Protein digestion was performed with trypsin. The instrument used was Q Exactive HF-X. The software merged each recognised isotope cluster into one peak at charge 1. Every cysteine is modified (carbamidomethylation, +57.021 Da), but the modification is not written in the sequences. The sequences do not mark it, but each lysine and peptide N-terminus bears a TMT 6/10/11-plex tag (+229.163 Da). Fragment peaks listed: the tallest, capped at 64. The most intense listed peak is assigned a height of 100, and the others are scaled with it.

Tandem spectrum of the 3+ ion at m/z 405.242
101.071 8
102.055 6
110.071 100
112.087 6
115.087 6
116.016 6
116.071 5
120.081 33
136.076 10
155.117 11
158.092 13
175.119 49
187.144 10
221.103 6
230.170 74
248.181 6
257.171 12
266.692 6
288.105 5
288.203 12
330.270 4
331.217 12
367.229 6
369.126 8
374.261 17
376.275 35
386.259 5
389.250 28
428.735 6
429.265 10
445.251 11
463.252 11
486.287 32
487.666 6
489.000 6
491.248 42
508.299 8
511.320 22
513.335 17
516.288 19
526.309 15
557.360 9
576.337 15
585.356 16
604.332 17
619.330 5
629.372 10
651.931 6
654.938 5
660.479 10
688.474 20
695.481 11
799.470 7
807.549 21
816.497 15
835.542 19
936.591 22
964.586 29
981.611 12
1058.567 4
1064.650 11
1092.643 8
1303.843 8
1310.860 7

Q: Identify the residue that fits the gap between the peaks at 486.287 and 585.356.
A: The spacing of 99.069 matches valine (V), whose residue mass is 99.068.

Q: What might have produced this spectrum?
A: AQGVLAAQAR 90%

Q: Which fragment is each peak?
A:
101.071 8 immonium Q
102.055 6 ?
110.071 100 ?
112.087 6 immonium R-NH3
115.087 6 ?
116.016 6 ?
116.071 5 ?
120.081 33 ?
136.076 10 ?
155.117 11 ?
158.092 13 y1-NH3
175.119 49 y1
187.144 10 ?
221.103 6 ?
230.170 74 tag ion
248.181 6 ?
257.171 12 ?
266.692 6 ?
288.105 5 ?
288.203 12 ?
330.270 4 ?
331.217 12 ?
367.229 6 ?
369.126 8 ?
374.261 17 ?
376.275 35 ?
386.259 5 ?
389.250 28 ?
428.735 6 ?
429.265 10 b2
445.251 11 y4
463.252 11 ?
486.287 32 b3
487.666 6 ?
489.000 6 ?
491.248 42 ?
508.299 8 ?
511.320 22 ?
513.335 17 ?
516.288 19 y5
526.309 15 ?
557.360 9 a4
576.337 15 ?
585.356 16 b4
604.332 17 ?
619.330 5 ?
629.372 10 y6
651.931 6 ?
654.938 5 ?
660.479 10 ?
688.474 20 ?
695.481 11 ?
799.470 7 ?
807.549 21 ?
816.497 15 ?
835.542 19 ?
936.591 22 ?
964.586 29 ?
981.611 12 ?
1058.567 4 ?
1064.650 11 ?
1092.643 8 ?
1303.843 8 ?
1310.860 7 ?

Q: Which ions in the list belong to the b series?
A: b2, b3 and b4.

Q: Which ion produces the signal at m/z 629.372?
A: m/z 629.372 is y6: the last 6 residues (LAAQAR), charge 1+.

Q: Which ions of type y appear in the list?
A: y1, y4, y5 and y6.

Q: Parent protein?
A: Laminin subunit beta-2 (LAMB2, P55268), residues 1721 to 1730.